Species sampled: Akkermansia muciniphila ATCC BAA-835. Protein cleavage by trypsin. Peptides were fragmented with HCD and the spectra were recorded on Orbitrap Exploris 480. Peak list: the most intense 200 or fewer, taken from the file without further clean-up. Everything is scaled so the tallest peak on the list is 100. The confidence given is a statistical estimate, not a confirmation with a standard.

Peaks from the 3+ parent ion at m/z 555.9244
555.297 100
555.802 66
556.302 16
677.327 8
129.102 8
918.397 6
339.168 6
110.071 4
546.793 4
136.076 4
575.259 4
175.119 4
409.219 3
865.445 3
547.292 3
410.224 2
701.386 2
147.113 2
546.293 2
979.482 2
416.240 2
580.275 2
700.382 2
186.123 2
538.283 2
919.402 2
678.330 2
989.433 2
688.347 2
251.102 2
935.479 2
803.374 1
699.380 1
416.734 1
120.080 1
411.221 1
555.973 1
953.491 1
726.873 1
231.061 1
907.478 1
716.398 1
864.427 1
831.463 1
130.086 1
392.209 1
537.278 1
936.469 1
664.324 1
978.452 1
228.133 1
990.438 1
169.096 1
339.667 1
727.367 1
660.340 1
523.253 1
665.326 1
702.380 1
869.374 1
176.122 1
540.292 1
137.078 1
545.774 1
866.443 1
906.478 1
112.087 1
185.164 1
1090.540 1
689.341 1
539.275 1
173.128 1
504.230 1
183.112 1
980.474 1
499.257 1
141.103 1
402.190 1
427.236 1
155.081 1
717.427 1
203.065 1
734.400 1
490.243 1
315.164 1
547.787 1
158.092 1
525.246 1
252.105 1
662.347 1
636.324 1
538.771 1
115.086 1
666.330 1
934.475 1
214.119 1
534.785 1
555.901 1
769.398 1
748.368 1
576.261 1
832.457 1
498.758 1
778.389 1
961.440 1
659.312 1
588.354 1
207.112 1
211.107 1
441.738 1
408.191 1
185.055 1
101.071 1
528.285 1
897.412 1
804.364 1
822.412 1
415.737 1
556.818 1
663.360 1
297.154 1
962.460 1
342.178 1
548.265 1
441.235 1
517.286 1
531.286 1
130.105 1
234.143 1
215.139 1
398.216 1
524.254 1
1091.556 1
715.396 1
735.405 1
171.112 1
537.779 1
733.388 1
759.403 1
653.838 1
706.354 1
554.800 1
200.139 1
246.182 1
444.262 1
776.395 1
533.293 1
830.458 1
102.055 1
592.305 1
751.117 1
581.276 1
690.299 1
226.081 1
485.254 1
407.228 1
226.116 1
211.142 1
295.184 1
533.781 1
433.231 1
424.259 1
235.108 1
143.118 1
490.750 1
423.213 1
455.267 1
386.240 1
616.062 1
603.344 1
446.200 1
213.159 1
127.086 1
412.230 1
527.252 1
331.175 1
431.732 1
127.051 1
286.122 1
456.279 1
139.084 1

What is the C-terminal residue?
K = lysine.

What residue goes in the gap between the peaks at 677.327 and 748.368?
The difference is 71.041, which corresponds to alanine (A), residue mass 71.037.

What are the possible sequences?
MRESALDDAPGMSASK (confident, 99%)

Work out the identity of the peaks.
147.113	y1+
234.143	y2+
392.209	y4+
523.253	y5+
580.275	y6+
677.327	y7+
339.168	y7++
748.368	y8+
575.259	b5+
688.347	b6+
803.374	b7+
402.190	b7++
918.397	b8+
989.433	b9+
129.102	y1-H2O+
130.086	y1-NH3+
659.312	y7-H2O+
961.440	a9+
286.122	internal PGM
102.055	imm. E
112.087	imm. R-NH3
130.105	y1-H2O+ isotope
339.667	y7++ isotope
524.254	y5+ isotope
576.261	b5+ isotope
581.276	y6+ isotope
678.330	y7+ isotope
919.402	b8+ isotope
990.438	b9+ isotope

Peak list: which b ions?
b5, b6, b7, b8 and b9.

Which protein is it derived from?
Excinuclease ABC C subunit domain protein (Amuc_1237, B2URH7), residues 437 to 452.